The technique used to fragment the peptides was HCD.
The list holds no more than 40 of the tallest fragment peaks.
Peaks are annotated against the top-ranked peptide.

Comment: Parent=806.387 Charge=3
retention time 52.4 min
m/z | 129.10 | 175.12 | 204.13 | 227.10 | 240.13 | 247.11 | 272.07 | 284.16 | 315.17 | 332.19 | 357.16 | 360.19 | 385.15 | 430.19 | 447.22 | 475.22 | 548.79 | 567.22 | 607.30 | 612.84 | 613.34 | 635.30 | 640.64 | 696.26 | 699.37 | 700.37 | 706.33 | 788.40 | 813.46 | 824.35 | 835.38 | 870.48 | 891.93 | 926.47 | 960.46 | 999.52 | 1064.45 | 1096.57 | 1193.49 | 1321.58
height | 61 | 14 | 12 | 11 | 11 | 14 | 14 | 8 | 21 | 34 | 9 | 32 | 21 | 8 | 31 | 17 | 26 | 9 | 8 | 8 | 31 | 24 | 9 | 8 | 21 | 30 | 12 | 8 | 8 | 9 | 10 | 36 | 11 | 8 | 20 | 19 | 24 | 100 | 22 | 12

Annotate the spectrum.
y1: 175.12
y5: 613.34
y6: 700.37
y7: 813.46
y8: 870.48
y9: 999.52
y10: 1096.57
y10++: 548.79
y11++: 612.84
y16++: 891.93
y17++: 960.46
b2: 272.07
b3: 385.15
b5: 635.30
b6: 706.33
b7: 835.38
b8++: 475.22
b9: 1064.45
b10: 1193.49
b11: 1321.58
a3: 357.16
a5: 607.30
int(PE): 227.10

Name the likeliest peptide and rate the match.
1. (pyro)-QC(cam)IIHAENDEKPEGLSPNLNR (prob. 0.99)

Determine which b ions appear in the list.
b2, b3, b5, b6, b7, b8, b9, b10 and b11.

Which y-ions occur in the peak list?
y1, y5, y6, y7, y8, y9, y10, y11, y16 and y17.

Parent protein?
Alpha-fetoprotein (AFP, P02771), residues 312 to 332.